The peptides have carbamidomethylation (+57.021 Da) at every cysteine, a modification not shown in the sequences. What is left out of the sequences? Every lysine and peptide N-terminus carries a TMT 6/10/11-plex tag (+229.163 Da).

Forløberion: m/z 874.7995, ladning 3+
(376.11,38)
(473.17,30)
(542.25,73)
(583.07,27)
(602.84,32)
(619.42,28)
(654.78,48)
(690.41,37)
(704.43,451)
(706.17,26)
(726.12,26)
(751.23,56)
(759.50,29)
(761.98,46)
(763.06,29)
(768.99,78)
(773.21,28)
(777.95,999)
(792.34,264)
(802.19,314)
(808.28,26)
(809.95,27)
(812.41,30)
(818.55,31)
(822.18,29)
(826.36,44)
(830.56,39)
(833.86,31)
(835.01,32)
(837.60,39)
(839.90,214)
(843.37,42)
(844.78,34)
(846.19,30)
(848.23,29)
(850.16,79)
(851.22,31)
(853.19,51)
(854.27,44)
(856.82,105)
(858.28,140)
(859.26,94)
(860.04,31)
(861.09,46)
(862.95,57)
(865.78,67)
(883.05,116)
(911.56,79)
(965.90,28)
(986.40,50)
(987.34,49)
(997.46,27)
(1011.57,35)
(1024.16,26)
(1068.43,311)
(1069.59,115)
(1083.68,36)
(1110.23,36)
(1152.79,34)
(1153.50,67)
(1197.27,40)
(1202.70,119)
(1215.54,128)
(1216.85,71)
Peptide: TLTLCHQPGAVFPLGPQEEVLS (prob. 0.99)
Mods: only the fixed ones
Calculated mass: 2621.3726 Da
Precursor mass error: +1.5 ppm
Explained intensity: 48%
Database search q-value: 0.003
Protein match: E3 ubiquitin-protein ligase TRIM65 (TRIM65, Q6PJ69)
Residues: 496-517
Protein's organism: Homo sapiens
Neutral mass: 2621.377 Da
Fragment matches: 777.95 = b(12)^2; 704.43 = b(11)^2 or y(6); 1068.43 = y(10); 858.28 = y(8); 1215.54 = y(11); 1202.70 = b(20)^2; 883.05 = b(14)^2; 1069.59 = y(10) isotope; 859.26 = y(8) isotope; 911.56 = b(15)^2; 826.36 = b(13)^2; 1024.16 = b(17)^2

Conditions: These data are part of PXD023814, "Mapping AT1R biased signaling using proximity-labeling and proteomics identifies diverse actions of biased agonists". Material from Homo sapiens was analysed. Experimental condition: material: cells (streptavidin-enriched proximity-labeled proteins); genotype: doxycycline-inducible AT1R-APEX overexpression; extract: biotin-streptavidin enrichment; method: TMT multiplexed labeling, Orbitrap. The digest was prepared with trypsin. The fragments were produced by CID. Fragments were measured at unit resolution, so match them within 0.5 m/z.